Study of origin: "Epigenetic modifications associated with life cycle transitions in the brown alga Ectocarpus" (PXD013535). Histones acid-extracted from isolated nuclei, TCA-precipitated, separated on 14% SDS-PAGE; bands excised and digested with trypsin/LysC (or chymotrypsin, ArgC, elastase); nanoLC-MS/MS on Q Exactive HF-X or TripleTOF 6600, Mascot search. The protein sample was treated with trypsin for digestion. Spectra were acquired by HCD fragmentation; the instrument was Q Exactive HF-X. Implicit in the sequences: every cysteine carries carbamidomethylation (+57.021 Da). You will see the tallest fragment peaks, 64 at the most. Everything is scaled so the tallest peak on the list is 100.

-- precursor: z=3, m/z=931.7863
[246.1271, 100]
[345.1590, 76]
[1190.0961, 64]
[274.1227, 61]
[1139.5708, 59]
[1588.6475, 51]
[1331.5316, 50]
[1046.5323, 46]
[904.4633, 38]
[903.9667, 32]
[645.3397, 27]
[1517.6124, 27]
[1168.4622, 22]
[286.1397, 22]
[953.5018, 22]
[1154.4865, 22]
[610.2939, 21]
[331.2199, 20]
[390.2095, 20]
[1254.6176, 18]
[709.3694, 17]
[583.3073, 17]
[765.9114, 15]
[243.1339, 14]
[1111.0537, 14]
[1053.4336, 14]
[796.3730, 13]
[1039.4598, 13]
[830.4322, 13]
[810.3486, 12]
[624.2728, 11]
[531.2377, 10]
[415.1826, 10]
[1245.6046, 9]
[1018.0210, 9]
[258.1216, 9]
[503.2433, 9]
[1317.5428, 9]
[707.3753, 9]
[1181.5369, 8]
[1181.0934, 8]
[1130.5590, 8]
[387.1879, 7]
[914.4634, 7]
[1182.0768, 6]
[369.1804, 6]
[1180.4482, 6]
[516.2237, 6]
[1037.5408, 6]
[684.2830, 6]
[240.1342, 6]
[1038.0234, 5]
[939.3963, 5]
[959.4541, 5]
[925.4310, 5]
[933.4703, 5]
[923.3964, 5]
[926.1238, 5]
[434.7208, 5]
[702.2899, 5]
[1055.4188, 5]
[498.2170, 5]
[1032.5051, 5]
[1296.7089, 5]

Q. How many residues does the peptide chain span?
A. 27 residues long.

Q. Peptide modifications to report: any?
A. The answer is yes: deamidation on Q7.

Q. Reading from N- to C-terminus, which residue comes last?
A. That is arginine (R).

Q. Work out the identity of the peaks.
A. y2 = 331.2199 | y4 = 583.3073 | y7^2 = 434.7208 | y12^2 = 645.3397 | y14^2 = 709.3694 | y15^2 = 765.9114 | y16^2 = 830.4322 | y17^2 = 903.9667 | y18^2 = 953.5018 | y19^2 = 1018.0210 | y20^2 = 1046.5323 | y21^2 = 1111.0537 | y22^2 = 1139.5708 | y23^2 = 1190.0961 | y24^2 = 1254.6176 | b3 = 286.1397 | b4 = 415.1826 | b7 = 702.2899 | y20-17^2 = 1038.0234 | y22-18^2 = 1130.5590 | y23-18^2 = 1181.0934 | y24-18^2 = 1245.6046 | b5-18 = 498.2170 | b7-18 = 684.2830 | a4 = 387.1879 | LE internal = 243.1339 | y17^2 M+1 = 904.4633

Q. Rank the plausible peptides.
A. GDLETGQ(deam)GEVFELGAPGPAVGLDHDRR, secure, 99%

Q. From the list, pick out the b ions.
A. b3, b4 and b7.

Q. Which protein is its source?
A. Superoxide dismutase (Esi_0056_0049, D8LPY1), residues 58 to 84.

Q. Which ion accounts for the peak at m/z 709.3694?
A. m/z: 709.3694 | Ion: y14^2 | Description: the last 14 residues (GAPGPAVGLDHDRR), charge 2+

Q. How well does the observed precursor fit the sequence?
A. By calculation the m/z is 931.7861, which means an error of +0.2 ppm.